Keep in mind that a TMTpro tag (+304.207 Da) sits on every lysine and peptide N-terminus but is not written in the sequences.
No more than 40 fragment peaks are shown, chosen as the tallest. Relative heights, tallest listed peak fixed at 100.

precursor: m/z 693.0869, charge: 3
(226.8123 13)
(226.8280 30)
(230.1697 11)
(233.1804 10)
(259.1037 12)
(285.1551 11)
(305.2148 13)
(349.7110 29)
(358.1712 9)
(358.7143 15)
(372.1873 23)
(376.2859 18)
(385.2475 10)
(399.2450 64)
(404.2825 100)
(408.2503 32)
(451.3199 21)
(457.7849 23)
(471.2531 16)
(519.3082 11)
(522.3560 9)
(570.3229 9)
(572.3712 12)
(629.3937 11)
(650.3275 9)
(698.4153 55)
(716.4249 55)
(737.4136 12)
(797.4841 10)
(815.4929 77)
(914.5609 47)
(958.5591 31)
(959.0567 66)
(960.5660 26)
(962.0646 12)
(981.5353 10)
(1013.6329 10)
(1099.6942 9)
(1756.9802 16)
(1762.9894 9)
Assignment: VDAFIQSEKK
How sure: very high, 99%
Molecular formula: C76[13C]21H160N16[15N]6O26 | Theoretical neutral mass: 2076.2401 Da | Share of listed intensity explained: 19% | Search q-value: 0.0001 | Protein's organism: Bdellovibrio bacteriovorus | Order taken from the database: A3-F4, I5-Q6, S7-K9
Fragment matches:
* 451.3199 = y_1+
* 1099.6942 = y_4+
* 404.2825 = b_1+
* 519.3082 = b_2+
* 737.4136 = b_4+
* 376.2859 = a_1+
* 305.2148 = cleaved tag

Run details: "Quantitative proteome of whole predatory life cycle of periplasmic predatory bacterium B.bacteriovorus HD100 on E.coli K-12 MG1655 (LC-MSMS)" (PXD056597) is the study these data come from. Organism: Bdellovibrio bacteriovorus HD100. The study measures the proteome of the predatory bacterium Bdellovibrio bacteriovorus HD100 across its whole predatory life cycle on Escherichia coli K-12 MG1655 prey, sampling from 15 min to 7 h after mixing, plus attack-phase predator and prey-only controls. Each biological replicate (five in total) was TMTpro 18-plex labelled with a pooled reference, then fractionated at high pH before LC-MS/MS. Experimental condition: strain: HD100 and K-12 MG1655; material: cell pellet; genotype: wild type; medium: Ca/HEPES buffer. The peptides result from digestion with trypsin. The peptides were measured on Orbitrap Fusion Lumos.